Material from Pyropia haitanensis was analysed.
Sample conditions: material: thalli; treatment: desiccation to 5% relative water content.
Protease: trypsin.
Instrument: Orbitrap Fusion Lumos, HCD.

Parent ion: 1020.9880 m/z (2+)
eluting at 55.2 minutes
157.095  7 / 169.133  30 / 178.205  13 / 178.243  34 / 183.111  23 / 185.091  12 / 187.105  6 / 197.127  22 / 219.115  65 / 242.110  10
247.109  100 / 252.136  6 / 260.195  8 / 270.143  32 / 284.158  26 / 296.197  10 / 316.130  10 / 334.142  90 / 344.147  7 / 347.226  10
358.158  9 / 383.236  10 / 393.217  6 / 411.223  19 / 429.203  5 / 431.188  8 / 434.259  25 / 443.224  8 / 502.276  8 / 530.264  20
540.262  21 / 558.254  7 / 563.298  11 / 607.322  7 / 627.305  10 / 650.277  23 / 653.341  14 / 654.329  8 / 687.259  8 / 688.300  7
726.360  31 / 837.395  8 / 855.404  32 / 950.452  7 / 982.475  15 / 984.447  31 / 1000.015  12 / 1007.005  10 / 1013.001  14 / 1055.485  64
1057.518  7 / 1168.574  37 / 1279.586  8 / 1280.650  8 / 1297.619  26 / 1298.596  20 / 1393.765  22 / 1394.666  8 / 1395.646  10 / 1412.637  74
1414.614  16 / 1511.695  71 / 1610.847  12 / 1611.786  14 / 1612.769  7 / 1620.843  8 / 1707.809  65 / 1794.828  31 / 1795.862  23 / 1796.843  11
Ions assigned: internal SP-CO 157.095 | internal PV-CO 169.133 | b_2-CH4SO 183.111 | internal SP 185.091 | internal VS 187.105 | internal PV 197.127 | a_2 219.115 | b_2 247.109 | y_2 260.195 | b_3-CH4SO 270.143 | internal VSP 284.158 | internal PVV 296.197 | b_3-H2O 316.130 | b_3 334.142 | y_3 347.226 | internal DEI 358.158 | internal PVVD 411.223 | b_4 431.188 | y_4 434.259 | b_5 530.264 | internal PVVDE 540.262 | y_5 563.298 | y_6 726.360 | y_7-H2O 837.395 | y_7 855.404 | y_8 984.447 | y_9 1055.485 | b_10 1057.518 | y_10 1168.574 | y_11-H2O 1279.586 | y_11 1297.619 | y_12 1412.637 | y_13 1511.695 | y_15 1707.809 | y_16 1794.828
Possible identities:
* M[Oxidation]VSPVVDEIAEEYESSIK: 0.99
Mods: oxidation on M1
Chemical formula: C88H141N19O34S
Bonds covered: 15 of 17
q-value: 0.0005
Protein: Thioredoxin (trxA, P50254)
Protein positions: 36-53
Residues the ladder does not order: M1-V2, I17-K18